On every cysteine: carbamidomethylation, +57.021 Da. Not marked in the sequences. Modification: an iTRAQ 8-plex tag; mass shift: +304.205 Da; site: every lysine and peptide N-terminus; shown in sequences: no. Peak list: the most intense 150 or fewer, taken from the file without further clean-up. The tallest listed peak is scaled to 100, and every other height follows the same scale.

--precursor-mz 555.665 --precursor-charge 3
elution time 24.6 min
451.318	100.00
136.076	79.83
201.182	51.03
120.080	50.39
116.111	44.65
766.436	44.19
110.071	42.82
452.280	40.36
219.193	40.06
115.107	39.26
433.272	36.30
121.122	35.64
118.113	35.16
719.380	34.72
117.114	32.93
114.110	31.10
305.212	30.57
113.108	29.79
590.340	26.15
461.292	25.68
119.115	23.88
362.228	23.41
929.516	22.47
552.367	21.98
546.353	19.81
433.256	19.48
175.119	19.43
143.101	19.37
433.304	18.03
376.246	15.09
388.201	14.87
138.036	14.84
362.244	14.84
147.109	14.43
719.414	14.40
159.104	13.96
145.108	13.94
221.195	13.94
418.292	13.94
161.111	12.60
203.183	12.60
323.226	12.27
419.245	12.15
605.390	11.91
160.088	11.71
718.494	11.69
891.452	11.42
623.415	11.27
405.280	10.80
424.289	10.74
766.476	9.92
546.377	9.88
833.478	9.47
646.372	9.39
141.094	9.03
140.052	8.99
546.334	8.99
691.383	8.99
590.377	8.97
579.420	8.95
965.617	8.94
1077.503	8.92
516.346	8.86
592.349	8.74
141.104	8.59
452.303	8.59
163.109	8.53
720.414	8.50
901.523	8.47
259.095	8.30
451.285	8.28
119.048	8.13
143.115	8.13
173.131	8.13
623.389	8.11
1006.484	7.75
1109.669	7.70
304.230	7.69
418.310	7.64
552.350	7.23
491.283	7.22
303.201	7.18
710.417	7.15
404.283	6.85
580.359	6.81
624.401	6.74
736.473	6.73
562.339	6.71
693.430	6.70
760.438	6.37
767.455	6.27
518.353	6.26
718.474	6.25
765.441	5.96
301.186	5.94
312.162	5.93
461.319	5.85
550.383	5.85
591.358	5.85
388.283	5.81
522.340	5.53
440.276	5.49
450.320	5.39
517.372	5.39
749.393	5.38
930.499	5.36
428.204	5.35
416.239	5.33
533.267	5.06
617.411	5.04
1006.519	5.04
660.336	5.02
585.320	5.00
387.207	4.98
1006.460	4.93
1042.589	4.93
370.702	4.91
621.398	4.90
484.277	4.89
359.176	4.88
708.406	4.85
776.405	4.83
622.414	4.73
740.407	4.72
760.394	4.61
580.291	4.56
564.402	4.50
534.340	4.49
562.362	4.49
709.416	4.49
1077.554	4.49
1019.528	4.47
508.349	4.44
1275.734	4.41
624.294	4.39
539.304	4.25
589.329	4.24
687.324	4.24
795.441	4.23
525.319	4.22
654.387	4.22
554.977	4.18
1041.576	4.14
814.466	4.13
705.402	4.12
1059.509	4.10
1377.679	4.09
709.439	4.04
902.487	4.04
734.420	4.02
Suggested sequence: QLYGYLATK
Confidence in the match: 0.99
Close rivals: none in contention
Modified residues: only the fixed ones; Chemical formula: C64[13C]14H125N17[15N]2O20; Calculated mass: 1663.9759 Da; Bond coverage: 7 of 8; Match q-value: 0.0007; Precursor neutral mass: 1663.973 Da; Residues whose order the peaks leave open: Y3-G4
Matched peaks:
m/z 113.108: reporter ion
m/z 114.110: reporter ion
m/z 115.107: reporter ion
m/z 116.111: reporter ion
m/z 117.114: reporter ion
m/z 118.113: reporter ion
m/z 119.115: reporter ion
m/z 121.122: reporter ion
m/z 136.076: imm Y
m/z 303.201: y3-18^2
m/z 305.212: cleaved tag
m/z 405.280: a1
m/z 433.272: b1
m/z 451.318: y1
m/z 518.353: a2
m/z 546.353: b2
m/z 552.367: y2
m/z 605.390: y3-18
m/z 623.415: y3
m/z 718.474: y4-18
m/z 736.473: y4
m/z 766.436: b4
m/z 929.516: b5
m/z 1042.589: b6
Probable co-eluting peptide: FHADMNLNMIR [z=3] - y1 175.119, y3 419.245, y5 646.372, y7 891.452, y8 1006.484

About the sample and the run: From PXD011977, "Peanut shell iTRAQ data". The sample was prepared from Arachis hypogaea. Recorded for this sample: run type: fraction series; material: shell; extract: high-pH reversed-phase peptide fraction; itraq channels: mixed treatment conditions. Protease: trypsin. Note that the instrument was TripleTOF 5600.